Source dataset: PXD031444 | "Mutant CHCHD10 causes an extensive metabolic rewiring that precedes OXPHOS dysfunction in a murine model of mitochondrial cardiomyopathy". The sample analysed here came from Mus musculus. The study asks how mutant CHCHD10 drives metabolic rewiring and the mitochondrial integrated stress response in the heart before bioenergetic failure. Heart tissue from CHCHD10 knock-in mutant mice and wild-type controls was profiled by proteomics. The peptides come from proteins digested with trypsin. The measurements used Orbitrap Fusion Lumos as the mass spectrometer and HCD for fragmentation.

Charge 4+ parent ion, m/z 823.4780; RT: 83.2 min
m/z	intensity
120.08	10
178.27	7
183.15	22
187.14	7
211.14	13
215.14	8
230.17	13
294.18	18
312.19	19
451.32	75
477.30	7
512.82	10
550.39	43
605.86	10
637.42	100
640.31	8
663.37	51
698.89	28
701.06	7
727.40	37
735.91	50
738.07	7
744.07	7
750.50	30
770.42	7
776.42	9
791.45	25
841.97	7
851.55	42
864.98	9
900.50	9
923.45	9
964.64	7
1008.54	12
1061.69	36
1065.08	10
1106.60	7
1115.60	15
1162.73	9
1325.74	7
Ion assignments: 451.32 = y1, 550.39 = y2, 637.42 = y3, 750.50 = y4, 851.55 = y5, 964.64 = y6, 1061.69 = y7, 1162.73 = y8, 791.45 = b9^2+, 864.98 = b10^2+, 900.50 = b11^2+, 1008.54 = b13^2+, 1065.08 = b14^2+, 1115.60 = b15^2+, 744.07 = b15^3+, 776.42 = b16^3+, 1106.60 = b15-H2O^2+, 183.15 = int. PI-CO, 187.14 = int. IT-CO, 211.14 = int. PI, 215.14 = int. IT, 294.18 = int. ITP-H2O, 312.19 = int. ITP, 120.08 = imm. F
Best hit: SK[+304.2071]EAWDAGK[+304.2071]FASEITPITISVK[+304.2071]
Probability: 99%
Mods: a TMTpro tag on K2, a TMTpro tag on K9 and a TMTpro tag on K22
Elemental formula: C132[13C]21H247N29[15N]6O43
Intensity explained: 67%
Backbone bonds with an ion: 12 of 21
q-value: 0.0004
Source protein: Acetyl-CoA acetyltransferase, mitochondrial (Acat1, Q8QZT1)
Residues: 219-240
Taxon: Mus musculus